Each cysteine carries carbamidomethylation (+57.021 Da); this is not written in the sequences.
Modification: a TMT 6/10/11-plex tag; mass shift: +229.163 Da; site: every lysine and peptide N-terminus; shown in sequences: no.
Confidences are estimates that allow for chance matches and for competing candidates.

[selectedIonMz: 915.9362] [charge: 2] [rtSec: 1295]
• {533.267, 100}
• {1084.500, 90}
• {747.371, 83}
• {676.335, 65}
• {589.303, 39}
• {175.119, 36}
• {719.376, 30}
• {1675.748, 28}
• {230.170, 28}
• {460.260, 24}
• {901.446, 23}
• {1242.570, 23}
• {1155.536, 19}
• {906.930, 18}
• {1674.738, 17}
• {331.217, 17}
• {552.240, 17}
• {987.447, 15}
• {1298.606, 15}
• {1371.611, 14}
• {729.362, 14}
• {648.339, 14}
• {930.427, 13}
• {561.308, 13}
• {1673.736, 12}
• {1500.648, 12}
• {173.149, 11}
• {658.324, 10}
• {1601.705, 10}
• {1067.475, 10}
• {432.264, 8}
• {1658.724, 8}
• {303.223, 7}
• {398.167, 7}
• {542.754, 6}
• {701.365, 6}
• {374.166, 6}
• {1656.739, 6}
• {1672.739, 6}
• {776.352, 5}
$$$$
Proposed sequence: TEESAPGPGGADAASER - 99%
PTMs: only the fixed ones
Chemical formula: C71[13C]4H120N21[15N]O31
Calculated monoisotopic mass: 1829.8594 Da
Explained intensity: 87%
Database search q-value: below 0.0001
Taxon: Mus musculus
Annotated peaks:
- 175.119: y(1)
- 533.267: y(5)
- 776.352: y(8)
- 930.427: y(10)
- 987.447: y(11)
- 1084.500: y(12)
- 542.754: y(12)^2
- 1155.536: y(13)
- 1242.570: y(14)
- 1371.611: y(15)
- 1500.648: y(16)
- 331.217: b(1)
- 460.260: b(2)
- 589.303: b(3)
- 676.335: b(4)
- 747.371: b(5)
- 901.446: b(7)
- 1298.606: b(12)
- 1656.739: b(16)
- 374.166: y(3)-NH3
- 1067.475: y(12)-NH3
- 658.324: b(4)-H2O
- 729.362: b(5)-H2O
- 303.223: a(1)
- 432.264: a(2)
- 561.308: a(3)
- 648.339: a(4)
- 719.376: a(5)
- 906.930: precursor-H2O^2
- 398.167: int PGGAD
- 230.170: intact tag

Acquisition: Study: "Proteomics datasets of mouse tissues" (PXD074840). Organism: Mus musculus. Recorded for this sample: strain: C57BL/6N; sex: male and female mixed in TMT set. The enzyme used for digestion was trypsin. The measurements used Orbitrap Exploris 240 as the mass spectrometer and HCD for fragmentation.